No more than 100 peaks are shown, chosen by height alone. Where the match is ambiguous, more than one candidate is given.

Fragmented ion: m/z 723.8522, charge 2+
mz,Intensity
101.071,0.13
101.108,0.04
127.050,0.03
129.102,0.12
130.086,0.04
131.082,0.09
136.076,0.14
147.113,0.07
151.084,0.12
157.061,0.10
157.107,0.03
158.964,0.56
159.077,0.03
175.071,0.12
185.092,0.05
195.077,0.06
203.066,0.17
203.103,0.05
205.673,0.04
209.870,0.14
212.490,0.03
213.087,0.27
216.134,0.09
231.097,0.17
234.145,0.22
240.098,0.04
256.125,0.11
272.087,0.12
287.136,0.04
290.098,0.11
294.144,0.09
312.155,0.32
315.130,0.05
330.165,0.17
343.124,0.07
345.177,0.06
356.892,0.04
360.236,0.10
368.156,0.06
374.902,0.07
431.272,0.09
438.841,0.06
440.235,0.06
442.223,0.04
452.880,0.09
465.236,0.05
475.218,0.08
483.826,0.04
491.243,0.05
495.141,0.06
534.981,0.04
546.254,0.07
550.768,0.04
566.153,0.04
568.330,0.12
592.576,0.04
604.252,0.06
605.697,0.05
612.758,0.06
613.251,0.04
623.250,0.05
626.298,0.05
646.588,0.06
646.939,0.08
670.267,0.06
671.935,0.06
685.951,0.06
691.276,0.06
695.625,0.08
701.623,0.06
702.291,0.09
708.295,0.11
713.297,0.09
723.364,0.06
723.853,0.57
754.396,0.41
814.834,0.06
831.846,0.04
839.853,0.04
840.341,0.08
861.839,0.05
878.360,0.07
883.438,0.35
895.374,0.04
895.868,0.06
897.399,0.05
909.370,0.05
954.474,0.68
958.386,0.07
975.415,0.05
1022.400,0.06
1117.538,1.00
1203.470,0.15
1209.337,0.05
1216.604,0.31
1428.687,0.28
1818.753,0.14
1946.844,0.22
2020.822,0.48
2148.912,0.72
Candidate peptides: {"ETVYAEGEHAGRK": "99%"}
Mods: none
Molecular formula: C61H95N19O22
Theoretical neutral mass: 1445.6899 Da
Intensity explained: 41%
Cleavages seen: 9 of 12
Taxon: Nitrososphaera viennensis
Observed mass: 1445.690 Da
Residues whose order the peaks leave open: E1-T2, G7-E8, G11-R12
Identified fragments:
y1+	147.113
y3+	360.236
y4+	431.272
y5+	568.330
y7+	754.396
y8+	883.438
y8++	442.223
y9+	954.474
y10+	1117.538
y11+	1216.604
b2+	231.097
b3+	330.165
y1-H2O+	129.102
y1-NH3+	130.086
b2-H2O+	213.087
b3-H2O+	312.155
b4-H2O+	475.218
b5-H2O+	546.254
a2+	203.103
p++	723.853
immonium K	101.108
immonium Y	136.076

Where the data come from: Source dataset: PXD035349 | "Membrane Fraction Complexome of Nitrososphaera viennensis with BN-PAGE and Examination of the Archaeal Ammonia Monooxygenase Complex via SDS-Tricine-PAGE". Taxonomy: Nitrososphaera viennensis EN76. Sample conditions: strain: EN76; material: membrane fraction; medium: freshwater medium with ammonium chloride and pyruvate; setting: continuous bioreactor culture; extract: n-dodecyl-beta-D-maltoside solubilised membrane proteins, gel bands. Proteins were proteolysed with trypsin. Acquisition instrument: Q Exactive HF. Fragment peaks have been charge-reduced to 1+ wherever their charge could be determined.